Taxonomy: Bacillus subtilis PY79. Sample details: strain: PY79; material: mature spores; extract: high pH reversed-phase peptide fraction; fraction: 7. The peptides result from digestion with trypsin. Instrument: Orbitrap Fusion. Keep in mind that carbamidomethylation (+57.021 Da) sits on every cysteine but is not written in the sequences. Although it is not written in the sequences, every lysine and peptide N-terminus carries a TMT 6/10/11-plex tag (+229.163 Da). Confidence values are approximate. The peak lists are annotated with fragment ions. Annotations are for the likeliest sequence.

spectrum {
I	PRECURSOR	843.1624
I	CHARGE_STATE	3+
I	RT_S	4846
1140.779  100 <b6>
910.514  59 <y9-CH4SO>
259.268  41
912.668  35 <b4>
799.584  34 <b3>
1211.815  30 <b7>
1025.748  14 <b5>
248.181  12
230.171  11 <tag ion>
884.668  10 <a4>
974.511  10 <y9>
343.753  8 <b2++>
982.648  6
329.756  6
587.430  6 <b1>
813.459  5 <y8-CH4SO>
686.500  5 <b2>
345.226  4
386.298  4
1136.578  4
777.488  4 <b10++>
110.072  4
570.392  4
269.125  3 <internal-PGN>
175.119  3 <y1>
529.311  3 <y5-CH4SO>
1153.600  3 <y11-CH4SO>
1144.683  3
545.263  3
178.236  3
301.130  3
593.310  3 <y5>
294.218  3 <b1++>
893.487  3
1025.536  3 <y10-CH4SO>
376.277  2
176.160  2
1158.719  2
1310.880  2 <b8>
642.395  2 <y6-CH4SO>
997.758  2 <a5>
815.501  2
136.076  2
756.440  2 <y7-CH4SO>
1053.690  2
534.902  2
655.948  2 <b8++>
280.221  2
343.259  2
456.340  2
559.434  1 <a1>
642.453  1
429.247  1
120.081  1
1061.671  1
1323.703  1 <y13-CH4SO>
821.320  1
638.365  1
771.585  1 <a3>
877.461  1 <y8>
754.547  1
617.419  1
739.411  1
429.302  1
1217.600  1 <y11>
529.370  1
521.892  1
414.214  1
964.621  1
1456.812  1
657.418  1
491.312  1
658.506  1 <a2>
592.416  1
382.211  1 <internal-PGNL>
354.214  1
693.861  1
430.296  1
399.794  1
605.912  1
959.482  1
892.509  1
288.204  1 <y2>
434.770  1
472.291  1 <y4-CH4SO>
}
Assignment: KVLLIDAVQDPGNLGTM[+15.9949]IR (high, 99%)
Modifications: oxidation on M17; Molecular formula: C106[13C]8H197N27[15N]2O32S; Calculated mass: 2526.4609 Da; Explained intensity: 72%; Bonds covered: 13 of 18; Measured neutral mass: 2526.465 Da